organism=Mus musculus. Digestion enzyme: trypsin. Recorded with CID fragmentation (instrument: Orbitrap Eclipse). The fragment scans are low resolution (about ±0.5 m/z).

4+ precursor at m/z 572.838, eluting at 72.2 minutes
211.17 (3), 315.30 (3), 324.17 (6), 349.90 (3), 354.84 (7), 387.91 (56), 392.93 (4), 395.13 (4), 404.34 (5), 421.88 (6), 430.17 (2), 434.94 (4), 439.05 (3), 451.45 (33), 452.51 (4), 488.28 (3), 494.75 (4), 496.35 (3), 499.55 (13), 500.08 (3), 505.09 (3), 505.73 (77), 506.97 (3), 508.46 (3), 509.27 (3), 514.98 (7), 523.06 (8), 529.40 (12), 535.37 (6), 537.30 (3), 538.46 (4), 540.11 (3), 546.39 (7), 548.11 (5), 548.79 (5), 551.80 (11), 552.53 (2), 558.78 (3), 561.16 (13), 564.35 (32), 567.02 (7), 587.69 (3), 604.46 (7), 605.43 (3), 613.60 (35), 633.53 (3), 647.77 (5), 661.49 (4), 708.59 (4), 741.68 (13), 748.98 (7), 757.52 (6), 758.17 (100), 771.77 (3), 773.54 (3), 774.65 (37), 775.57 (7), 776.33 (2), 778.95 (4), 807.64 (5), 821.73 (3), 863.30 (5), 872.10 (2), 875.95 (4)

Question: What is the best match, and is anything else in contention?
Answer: (+304.21)-LQTC(+57.02)C(+57.02)DK(+304.21)PLLK(+304.21)
Match probability: 0.99

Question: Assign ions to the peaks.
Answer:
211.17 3 unknown
315.30 3 unknown
324.17 6 unknown
349.90 3 unknown
354.84 7 unknown
387.91 56 y4(2+)
392.93 4 unknown
395.13 4 unknown
404.34 5 unknown
421.88 6 unknown
430.17 2 unknown
434.94 4 unknown
439.05 3 unknown
451.45 33 y1
452.51 4 y1+i
488.28 3 unknown
494.75 4 unknown
496.35 3 unknown
499.55 13 unknown
500.08 3 unknown
505.09 3 unknown
505.73 77 unknown
506.97 3 unknown
508.46 3 unknown
509.27 3 unknown
514.98 7 unknown
523.06 8 unknown
529.40 12 b2-NH3
535.37 6 unknown
537.30 3 unknown
538.46 4 unknown
540.11 3 unknown
546.39 7 unknown
548.11 5 unknown
548.79 5 unknown
551.80 11 unknown
552.53 2 unknown
558.78 3 unknown
561.16 13 unknown
564.35 32 y2
567.02 7 unknown
587.69 3 unknown
604.46 7 unknown
605.43 3 unknown
613.60 35 unknown
633.53 3 unknown
647.77 5 unknown
661.49 4 unknown
708.59 4 unknown
741.68 13 y7(2+)
748.98 7 unknown
757.52 6 unknown
758.17 100 b7(2+)
771.77 3 unknown
773.54 3 unknown
774.65 37 y4
775.57 7 y4+i
776.33 2 unknown
778.95 4 unknown
807.64 5 b4
821.73 3 unknown
863.30 5 unknown
872.10 2 unknown
875.95 4 unknown

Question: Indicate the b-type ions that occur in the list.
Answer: b4 and b7.